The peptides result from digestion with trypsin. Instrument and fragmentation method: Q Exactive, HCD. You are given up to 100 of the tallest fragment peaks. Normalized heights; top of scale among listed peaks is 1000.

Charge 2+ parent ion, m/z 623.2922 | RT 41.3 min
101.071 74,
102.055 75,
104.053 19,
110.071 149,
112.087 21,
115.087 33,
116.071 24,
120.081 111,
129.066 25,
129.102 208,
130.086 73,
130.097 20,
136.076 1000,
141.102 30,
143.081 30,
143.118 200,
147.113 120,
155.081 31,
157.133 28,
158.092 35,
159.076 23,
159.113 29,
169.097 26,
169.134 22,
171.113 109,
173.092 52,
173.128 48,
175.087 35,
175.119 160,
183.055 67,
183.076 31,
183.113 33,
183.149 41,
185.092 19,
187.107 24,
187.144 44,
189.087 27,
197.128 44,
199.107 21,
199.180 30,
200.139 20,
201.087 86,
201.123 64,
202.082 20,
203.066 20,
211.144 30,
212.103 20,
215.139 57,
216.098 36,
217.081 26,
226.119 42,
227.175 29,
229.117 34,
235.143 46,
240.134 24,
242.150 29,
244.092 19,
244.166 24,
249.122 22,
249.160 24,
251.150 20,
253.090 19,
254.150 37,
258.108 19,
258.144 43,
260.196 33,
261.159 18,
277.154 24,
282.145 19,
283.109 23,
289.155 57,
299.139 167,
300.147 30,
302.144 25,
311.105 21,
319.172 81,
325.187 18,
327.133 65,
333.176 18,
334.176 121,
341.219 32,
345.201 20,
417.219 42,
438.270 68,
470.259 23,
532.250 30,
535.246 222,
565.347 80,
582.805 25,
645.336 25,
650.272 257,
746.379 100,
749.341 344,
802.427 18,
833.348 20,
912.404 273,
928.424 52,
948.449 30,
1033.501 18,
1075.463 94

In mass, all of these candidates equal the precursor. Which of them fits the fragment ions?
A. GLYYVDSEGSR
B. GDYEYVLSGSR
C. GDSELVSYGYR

It's A: GLYYVDSEGSR.

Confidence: firm
Fragment matches: immonium E 102.055, immonium R-17 112.087, immonium Y 136.076, a2 143.118, y1-17 158.092, b2 171.113, y1 175.119, int SE-28 189.087, int DS 203.066, int SE 217.081, int LY-28 249.160, int LY 277.154, int YY-28 299.139, y3-17 302.144, y3 319.172, int YY 327.133, b3 334.176, y5 535.246, y6 650.272, y7 749.341, y8 912.404, y9 1075.463